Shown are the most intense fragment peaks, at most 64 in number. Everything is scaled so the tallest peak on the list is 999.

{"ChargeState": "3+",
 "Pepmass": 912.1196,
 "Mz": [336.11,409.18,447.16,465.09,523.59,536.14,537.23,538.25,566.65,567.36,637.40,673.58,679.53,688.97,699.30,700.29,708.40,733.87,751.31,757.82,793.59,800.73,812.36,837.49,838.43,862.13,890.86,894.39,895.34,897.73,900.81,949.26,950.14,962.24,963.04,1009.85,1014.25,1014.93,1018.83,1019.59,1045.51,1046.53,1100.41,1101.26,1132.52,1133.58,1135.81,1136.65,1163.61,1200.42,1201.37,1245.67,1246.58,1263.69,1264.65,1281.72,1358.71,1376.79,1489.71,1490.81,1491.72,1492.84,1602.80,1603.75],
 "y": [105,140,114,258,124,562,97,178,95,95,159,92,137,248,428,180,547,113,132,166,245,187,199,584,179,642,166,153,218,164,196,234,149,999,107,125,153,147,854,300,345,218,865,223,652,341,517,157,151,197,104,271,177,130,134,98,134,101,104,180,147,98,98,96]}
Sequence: [+27.9949]-SGYEAYLVTHNLLISHAEAVEAYR
Estimated probability: 75%
Alternatives: S[+27.9949]GYEAYLVTHNLLISHAEAVEAYR (prob. 10%)
Localization is not certain.
Identified fragments, taking the likeliest candidate: 962.24 (y17++), 1100.41 (y19++), 1018.83 (y18++), 1132.52 (y10), 862.13 (y15++), 837.49 (y7), 536.14 (b5), 708.40 (y6), 1135.81 (y20++), 699.30 (b6), 1045.51 (y9), 1133.58 (y10 iso1), 1245.67 (y11), 465.09 (b4), 688.97 (b12++), 793.59 (y14++), 1046.53 (y9 iso1), 812.36 (b7), 1200.42 (y21++), 800.73 (y21+++), 700.29 (b6 iso1), 838.43 (y7 iso1), 538.25 (y4), 637.40 (y5), 1014.25 (b18++), 1163.61 (b21++), 409.18 (y3), 1358.71 (y12), 1263.69 (b11), 447.16 (b4-H2O), 733.87 (y19+++), 336.11 (b3), 1489.71 (b13), 1376.79 (b12), 1602.80 (b14), 1281.72 (y22++), 537.23 (b5 iso1), 1603.75 (b14 iso1)

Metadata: The material is from Arabidopsis thaliana. The protein sample was treated with trypsin for digestion. The instrument was LTQ Orbitrap Velos. Low-resolution MS/MS; allow 0.5 m/z on fragment masses.